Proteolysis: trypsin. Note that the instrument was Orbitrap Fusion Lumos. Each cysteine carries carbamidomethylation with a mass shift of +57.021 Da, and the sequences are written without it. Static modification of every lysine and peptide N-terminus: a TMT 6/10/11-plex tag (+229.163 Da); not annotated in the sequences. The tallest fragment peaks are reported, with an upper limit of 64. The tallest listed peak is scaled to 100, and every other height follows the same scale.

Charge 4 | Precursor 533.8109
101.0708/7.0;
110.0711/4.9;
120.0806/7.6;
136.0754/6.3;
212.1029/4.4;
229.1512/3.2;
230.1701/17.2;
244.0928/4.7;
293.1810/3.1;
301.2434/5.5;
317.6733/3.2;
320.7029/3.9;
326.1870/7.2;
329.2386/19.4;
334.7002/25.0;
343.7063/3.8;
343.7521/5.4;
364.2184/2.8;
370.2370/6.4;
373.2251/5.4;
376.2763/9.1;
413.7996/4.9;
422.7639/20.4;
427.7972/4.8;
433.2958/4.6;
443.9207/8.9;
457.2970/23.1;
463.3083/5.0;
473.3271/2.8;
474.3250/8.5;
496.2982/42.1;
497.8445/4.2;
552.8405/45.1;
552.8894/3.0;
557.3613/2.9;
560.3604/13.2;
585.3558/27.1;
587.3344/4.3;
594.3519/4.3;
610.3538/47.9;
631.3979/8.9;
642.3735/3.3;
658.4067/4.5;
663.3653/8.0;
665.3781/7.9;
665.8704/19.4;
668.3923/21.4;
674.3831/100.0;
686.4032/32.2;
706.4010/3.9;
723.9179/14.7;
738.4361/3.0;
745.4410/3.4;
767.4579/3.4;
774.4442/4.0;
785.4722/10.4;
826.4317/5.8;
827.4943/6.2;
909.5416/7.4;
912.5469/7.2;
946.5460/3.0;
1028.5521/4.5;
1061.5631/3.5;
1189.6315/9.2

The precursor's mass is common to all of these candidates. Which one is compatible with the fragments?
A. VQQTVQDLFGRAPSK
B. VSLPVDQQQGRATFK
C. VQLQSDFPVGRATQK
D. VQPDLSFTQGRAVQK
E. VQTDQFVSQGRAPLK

Option A.

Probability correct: 0.99
Peaks accounted for:
ion	m/z
imm(Q)	101.0708
imm(F)	120.0806
tag ion	230.1701
internal QD	244.0928
a1	301.2434
b1	329.2386
y1	376.2763
y6^2+	422.7639
b2	457.2970
y2	463.3083
y7^2+	496.2982
y8^2+	552.8405
a3	557.3613
y3	560.3604
b3	585.3558
y9^2+	610.3538
y4	631.3979
a4	658.4067
y10-H2O^2+	665.3781
y10-NH3^2+	665.8704
b4-H2O	668.3923
y10^2+	674.3831
b4	686.4032
y11^2+	723.9179
b5-H2O	767.4579
y12^2+	774.4442
b5	785.4722
y6-NH3	827.4943
b7	1028.5521